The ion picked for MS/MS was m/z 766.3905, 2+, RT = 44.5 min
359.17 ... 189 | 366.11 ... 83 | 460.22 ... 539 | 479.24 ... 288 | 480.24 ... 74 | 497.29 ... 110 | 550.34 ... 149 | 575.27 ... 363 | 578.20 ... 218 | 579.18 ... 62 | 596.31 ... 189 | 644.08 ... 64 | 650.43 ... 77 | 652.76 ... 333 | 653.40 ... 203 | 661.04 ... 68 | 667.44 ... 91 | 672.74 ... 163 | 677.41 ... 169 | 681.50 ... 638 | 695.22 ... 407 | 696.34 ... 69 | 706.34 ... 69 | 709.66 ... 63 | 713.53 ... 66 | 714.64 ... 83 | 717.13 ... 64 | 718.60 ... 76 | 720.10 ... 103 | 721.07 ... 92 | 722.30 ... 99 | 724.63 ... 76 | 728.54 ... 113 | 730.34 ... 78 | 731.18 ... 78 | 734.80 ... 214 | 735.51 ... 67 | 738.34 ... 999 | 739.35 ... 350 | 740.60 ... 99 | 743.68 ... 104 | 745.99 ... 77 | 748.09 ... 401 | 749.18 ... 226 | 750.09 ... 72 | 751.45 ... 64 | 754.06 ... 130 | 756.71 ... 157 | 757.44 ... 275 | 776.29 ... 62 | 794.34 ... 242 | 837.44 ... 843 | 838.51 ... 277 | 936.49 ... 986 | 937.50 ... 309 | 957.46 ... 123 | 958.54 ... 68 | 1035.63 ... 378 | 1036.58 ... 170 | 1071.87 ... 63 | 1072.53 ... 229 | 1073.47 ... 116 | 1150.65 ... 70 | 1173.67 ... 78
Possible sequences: {"LGGPGDVVVYDTPSR": "firm, 99%"}
Chemical formula: C67H106N18O23 | Theoretical neutral mass: 1530.7678 Da | Precursor mass error: -0.9 ppm | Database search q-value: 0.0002 | Measured neutral mass: 1530.766 Da
Identified fragments: 359.17 is y3; 460.22 is y4; 479.24 is b6-H2O; 497.29 is b6; 575.27 is y5; 578.20 is b7-H2O; 579.18 is b7-H2O 13C; 596.31 is b7; 652.76 is y12++; 677.41 is b8-H2O; 681.50 is y13++; 695.22 is b8; 696.34 is b8 13C; 738.34 is y6; 739.35 is y6 13C; 757.44 is p-H2O++; 794.34 is b9; 837.44 is y7; 838.51 is y7 13C; 936.49 is y8; 937.50 is y8 13C; 957.46 is b10; 958.54 is b10 13C; 1035.63 is y9; 1036.58 is y9 13C; 1072.53 is b11; 1073.47 is b11 13C; 1150.65 is y10; 1173.67 is b12

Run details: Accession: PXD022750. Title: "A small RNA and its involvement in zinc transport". organism=Haloferax volcanii. Sample conditions: strain: H66; genotype: wild type; material: cells; extract: cytosolic fraction; medium: Hv-Ca medium with uracil; time: exponential phase (OD650 0.6-0.74). Cleavage enzyme: trypsin. MS instrument: LTQ Orbitrap Velos | fragmentation: CID. Fragment m/z values are accurate only to about 0.5.